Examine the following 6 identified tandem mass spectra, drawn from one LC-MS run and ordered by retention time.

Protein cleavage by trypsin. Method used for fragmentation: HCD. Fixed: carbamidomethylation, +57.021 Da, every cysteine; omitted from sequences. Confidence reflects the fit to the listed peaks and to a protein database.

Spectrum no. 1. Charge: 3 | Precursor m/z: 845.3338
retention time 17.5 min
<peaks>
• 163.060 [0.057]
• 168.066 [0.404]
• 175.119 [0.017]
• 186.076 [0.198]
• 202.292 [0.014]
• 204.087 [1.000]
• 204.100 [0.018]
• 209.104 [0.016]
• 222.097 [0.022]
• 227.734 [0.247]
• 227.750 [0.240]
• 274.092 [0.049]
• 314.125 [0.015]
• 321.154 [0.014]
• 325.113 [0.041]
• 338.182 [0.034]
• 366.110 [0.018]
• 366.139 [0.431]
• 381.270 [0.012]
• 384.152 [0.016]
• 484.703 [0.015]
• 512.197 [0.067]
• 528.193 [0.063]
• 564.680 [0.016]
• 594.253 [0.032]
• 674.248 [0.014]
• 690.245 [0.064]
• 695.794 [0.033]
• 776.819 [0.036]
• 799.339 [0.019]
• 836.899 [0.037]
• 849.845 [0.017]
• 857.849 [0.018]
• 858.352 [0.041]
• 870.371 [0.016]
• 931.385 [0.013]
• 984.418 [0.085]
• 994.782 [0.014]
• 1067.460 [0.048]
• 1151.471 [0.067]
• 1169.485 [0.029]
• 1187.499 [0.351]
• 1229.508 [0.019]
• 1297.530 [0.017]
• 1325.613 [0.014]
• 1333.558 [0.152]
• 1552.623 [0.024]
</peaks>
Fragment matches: y1 +R = 175.119, y2 +Y = 338.182, y6 = 799.339, y7 +A = 870.371, y2-NH3 = 321.154, HexNAc-2H2O = 168.066, HexNAc-H2O = 186.076, HexNAc = 204.087, HexHexNAc = 366.139, HexHexNAcFuc = 512.197, Hex2HexNAc = 528.193, Y1^2 = 594.253, Y2^2 = 695.794, Y3^2 = 776.819, Y4^2 = 857.849, Y0 = 984.418, Y1 = 1187.499, Y1+Fuc = 1333.558, Y3 = 1552.623
Call: NASNMEYR with an N-glycan of about 1550 Da, composition not settled, 90%

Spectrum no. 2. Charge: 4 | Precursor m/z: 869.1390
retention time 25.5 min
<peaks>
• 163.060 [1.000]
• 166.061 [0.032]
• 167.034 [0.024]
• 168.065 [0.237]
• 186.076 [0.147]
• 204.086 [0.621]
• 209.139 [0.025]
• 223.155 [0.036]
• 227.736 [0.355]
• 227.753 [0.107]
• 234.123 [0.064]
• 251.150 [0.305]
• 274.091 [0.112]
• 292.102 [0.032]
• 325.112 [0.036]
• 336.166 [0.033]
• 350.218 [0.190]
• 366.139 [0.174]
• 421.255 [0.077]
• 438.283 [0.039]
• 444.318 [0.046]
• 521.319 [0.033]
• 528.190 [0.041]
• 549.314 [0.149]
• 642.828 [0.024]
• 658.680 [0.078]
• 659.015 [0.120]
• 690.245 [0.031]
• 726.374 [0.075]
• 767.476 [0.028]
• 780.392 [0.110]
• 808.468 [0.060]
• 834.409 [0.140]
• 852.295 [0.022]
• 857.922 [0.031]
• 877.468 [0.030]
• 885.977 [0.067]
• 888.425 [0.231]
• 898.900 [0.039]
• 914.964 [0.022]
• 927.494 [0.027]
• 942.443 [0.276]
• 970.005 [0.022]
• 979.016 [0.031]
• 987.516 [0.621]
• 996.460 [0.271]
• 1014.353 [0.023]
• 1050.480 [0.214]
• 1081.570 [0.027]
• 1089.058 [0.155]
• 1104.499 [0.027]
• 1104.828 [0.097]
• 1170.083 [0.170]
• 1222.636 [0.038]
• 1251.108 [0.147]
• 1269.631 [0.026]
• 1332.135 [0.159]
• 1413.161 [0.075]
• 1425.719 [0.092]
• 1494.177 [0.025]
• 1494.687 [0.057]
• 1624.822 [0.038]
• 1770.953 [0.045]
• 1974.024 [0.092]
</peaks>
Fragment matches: y4 = 444.318, y7 +SHV = 767.476, y11 = 1222.636, b2 +LH = 251.150, b3 +V = 350.218, b4 +A = 421.255, b5 +Q = 549.314, a2 = 223.155, a5 = 521.319, HexNAc-2H2O = 168.065, HexNAc-H2O = 186.076, HexNAc = 204.086, HexHexNAc = 366.139, Hex2HexNAc = 528.190, Y1^3 = 658.680, Y2^3 = 726.374, Y3^3 = 780.392, Y4^3 = 834.409, Y0^2 = 885.977, Y5^3 = 888.425, Y1^2 = 987.516, Y2^2 = 1089.058, Y3^2 = 1170.083, Y4^2 = 1251.108, Y5^2 = 1332.135, Y0 = 1770.953, Y1 = 1974.024, Y1^3 13C = 659.015
Call: LHVAQPENDSHVALLK with an N-glycan of about 1703 Da, composition not settled, 90%

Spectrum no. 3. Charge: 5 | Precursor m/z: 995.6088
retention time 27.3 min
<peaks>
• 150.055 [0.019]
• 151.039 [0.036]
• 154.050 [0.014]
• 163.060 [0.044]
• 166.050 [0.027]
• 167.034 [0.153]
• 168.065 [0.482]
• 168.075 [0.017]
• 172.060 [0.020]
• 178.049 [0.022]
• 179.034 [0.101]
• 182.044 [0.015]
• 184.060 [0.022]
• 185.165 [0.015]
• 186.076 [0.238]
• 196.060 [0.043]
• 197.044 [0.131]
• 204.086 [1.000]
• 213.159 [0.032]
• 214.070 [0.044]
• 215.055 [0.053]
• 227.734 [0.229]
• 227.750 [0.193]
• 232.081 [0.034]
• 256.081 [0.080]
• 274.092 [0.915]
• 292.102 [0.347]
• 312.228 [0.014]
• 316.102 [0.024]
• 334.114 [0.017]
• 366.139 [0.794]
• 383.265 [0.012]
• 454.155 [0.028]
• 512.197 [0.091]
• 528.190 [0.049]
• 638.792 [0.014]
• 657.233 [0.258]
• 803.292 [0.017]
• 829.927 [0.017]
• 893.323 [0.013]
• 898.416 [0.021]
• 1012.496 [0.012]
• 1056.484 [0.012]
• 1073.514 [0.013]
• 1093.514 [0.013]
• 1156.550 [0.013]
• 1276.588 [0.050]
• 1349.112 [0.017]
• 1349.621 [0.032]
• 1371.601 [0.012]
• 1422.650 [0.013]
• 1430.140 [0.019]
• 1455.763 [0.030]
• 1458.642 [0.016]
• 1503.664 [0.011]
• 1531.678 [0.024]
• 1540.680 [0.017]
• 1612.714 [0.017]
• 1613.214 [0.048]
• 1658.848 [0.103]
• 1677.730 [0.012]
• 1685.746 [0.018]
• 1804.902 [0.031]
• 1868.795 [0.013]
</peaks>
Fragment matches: y10 = 1073.514, b2 +VL = 213.159, b3 +V = 312.228, b4 +A = 383.265, y10-NH3 = 1056.484, a2 = 185.165, HexNAc-2H2O = 168.065, HexNAc-H2O = 186.076, HexNAc = 204.086, NeuAc-H2O = 274.092, NeuAc = 292.102, HexHexNAc = 366.139, HexHexNAcFuc = 512.197, Hex2HexNAc = 528.190, HexHexNAcNeuAc = 657.233, Y1^2 = 829.927, Y3^2 = 1012.496, Y4^2 = 1093.514, Y0 = 1455.763, Y1 = 1658.848, Y1+Fuc = 1804.902
Call: VLVAPPSEEANTTK plus an N-glycan near 3518 Da; its composition is open, 90%

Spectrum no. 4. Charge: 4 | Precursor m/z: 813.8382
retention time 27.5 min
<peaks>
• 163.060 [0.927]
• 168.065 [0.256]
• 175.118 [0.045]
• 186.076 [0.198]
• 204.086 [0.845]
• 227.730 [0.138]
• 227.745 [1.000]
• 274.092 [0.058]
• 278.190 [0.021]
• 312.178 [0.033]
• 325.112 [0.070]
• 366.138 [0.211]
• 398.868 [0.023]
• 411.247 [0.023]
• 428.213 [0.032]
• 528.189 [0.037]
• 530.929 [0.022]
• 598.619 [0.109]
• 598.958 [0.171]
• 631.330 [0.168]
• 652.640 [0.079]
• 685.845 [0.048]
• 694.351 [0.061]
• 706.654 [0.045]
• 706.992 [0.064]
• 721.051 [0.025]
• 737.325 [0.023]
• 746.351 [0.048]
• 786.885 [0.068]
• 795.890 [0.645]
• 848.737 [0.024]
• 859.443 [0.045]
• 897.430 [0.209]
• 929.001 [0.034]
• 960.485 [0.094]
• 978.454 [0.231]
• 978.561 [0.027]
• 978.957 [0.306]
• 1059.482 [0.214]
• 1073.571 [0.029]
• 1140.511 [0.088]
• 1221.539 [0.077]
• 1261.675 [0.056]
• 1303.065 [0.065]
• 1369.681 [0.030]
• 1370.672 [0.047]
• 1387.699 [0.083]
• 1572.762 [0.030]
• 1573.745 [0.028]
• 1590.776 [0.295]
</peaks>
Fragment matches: y1 +R = 175.118, y2 +H = 312.178, y3 +V = 411.247, y5 +GY = 631.330, y6 +D = 746.351, y7 +L = 859.443, y8 +T = 960.485, y9 +L = 1073.571, b4 = 428.213, b10-NH3 = 1059.482, HexNAc-2H2O = 168.065, HexNAc-H2O = 186.076, HexNAc = 204.086, HexHexNAc = 366.138, Hex2HexNAc = 528.189, Y1^3 = 530.929, Y2^3 = 598.619, Y3^3 = 652.640, Y0^2 = 694.351, Y4^3 = 706.654, Y1^2 = 795.890, Y2^2 = 897.430, Y3^2 = 978.454, Y5^2 = 1140.511, Y0 = 1387.699, Y1 = 1590.776, Y2^3 13C = 598.958, Y4^3 13C = 706.992, Y3^2 13C = 978.957
Call: EAN[Glycan:HexNAc2Hex9]LTLDGYVHR, 90%
Mods: an N-glycan of composition HexNAc2Hex9 on N3
Chemical formula: C130H210N20O75
Monoisotopic mass: 3251.3233 Da
Mass error: +0.1 ppm
Bond coverage: 8 of 11

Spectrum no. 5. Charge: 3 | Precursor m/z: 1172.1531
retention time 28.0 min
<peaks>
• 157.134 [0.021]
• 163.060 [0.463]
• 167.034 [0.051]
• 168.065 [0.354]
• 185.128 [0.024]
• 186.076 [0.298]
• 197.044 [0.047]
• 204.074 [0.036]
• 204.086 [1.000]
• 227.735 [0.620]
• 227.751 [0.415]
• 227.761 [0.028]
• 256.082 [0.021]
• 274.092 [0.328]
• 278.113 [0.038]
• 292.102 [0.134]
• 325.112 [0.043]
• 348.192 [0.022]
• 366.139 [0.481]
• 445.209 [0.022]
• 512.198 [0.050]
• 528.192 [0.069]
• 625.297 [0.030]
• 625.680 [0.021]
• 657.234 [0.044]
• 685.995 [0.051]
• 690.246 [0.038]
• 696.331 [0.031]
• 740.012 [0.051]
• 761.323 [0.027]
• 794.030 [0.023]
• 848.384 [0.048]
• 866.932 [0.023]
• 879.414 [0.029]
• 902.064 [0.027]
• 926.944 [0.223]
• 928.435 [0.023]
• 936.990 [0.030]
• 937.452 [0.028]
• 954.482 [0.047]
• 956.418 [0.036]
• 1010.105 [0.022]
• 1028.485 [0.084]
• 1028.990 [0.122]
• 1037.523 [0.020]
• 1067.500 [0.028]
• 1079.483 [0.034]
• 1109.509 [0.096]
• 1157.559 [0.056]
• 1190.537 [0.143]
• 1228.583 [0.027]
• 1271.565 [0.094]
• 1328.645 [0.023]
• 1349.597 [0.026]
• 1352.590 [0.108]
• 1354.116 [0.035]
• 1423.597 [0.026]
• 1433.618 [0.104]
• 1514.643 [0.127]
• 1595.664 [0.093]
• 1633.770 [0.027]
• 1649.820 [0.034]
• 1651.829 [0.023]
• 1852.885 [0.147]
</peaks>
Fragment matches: y8 = 954.482, b2 +AL = 185.128, b3 +Y = 348.192, b5 +NY = 625.297, b6 +A = 696.331, y8-NH3 = 937.452, b4-NH3 = 445.209, a2 = 157.134, HexNAc-2H2O = 168.065, HexNAc-H2O = 186.076, HexNAc = 204.086, HexHexNAc = 366.139, Hex2HexNAc = 528.192, Y2^3 = 685.995, Y3^3 = 740.012, Y4^3 = 794.030, Y1^2 = 926.944, Y2^2 = 1028.485, Y3^2 = 1109.509, Y4^2 = 1190.537, Y5^2 = 1271.565, Y0 = 1649.820, Y1 = 1852.885, internal YN = 278.113, Y2^2 13C = 1028.990
Call: ALYNYAPISVHCNK carrying about 1865 Da of N-glycan of unsettled composition, 90%

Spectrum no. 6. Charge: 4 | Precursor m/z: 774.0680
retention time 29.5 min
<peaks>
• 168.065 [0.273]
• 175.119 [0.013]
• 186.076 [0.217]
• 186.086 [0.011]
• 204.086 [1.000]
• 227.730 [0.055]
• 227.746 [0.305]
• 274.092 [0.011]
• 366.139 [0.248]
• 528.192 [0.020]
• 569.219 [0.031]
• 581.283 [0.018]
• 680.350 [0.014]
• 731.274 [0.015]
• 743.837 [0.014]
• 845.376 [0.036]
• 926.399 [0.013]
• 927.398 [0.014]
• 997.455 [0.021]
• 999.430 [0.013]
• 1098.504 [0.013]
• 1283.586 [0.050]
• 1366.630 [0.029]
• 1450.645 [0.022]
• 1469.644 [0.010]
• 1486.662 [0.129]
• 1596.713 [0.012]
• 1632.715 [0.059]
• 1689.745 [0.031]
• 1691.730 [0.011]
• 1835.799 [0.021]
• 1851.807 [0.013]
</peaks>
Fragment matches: y1 +R = 175.119, y4 +GWY = 581.283, y5 +V = 680.350, y8 +GME = 997.455, y9 +T = 1098.504, b2 +NA = 186.086, HexNAc-2H2O = 168.065, HexNAc-H2O = 186.076, HexNAc = 204.086, HexHexNAc = 366.139, Hex2HexNAc = 528.192, Y1^2 = 743.837, Y2^2 = 845.376, Y3^2 = 926.399, Y0 = 1283.586, Y1 = 1486.662, Y1+Fuc = 1632.715, Y2 = 1689.745, Y2+Fuc = 1835.799, Y3 = 1851.807
Call: N[Glycan:HexNAc5Hex4Fuc1]ATGMEVGWYR, 90%
Mods: an N-glycan of composition HexNAc5Hex4Fuc1 on N1
Chemical formula: C126H197N21O66S
Monoisotopic mass: 3092.2425 Da
Mass error: +0.1 ppm
Bond coverage: 5 of 10